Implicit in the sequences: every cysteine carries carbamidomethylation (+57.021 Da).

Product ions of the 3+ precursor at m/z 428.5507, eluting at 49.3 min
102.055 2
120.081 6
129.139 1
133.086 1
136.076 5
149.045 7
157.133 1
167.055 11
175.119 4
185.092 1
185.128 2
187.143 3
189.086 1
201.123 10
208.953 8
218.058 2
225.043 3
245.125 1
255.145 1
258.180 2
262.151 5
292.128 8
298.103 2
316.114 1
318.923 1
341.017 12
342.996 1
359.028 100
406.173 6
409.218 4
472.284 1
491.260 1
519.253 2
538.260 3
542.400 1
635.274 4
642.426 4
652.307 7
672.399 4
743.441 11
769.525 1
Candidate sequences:
1. YQNLLNEFSR	0.99
Modified residues: none; Elemental formula: C57H86N16O18; Calculated mass: 1282.6306 Da; Share of listed intensity explained: 23%; Source protein: Unconventional myosin-Va (Myo5a, Q99104); Residues: 1078-1087; Precursor neutral mass: 1282.630 Da; Stretches of unproven order: Y1-Q2
Annotation: 175.12 (y1 +R) | 262.15 (y2 +S) | 409.22 (y3 +F) | 538.26 (y4 +E) | 652.31 (y5 +N) | 292.13 (b2 +YQ) | 406.17 (b3 +N) | 519.25 (b4 +L) | 245.13 (y2-NH3) | 635.27 (y5-NH3) | 491.26 (a4) | 102.06 (imm(E)) | 120.08 (imm(F)) | 136.08 (imm(Y))

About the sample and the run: Material from Mus musculus was analysed. Sample conditions: material: brain lysate; extract: RNA pulldown eluate (biotin elution). The protease here was trypsin. Spectrometer: Q Exactive HF.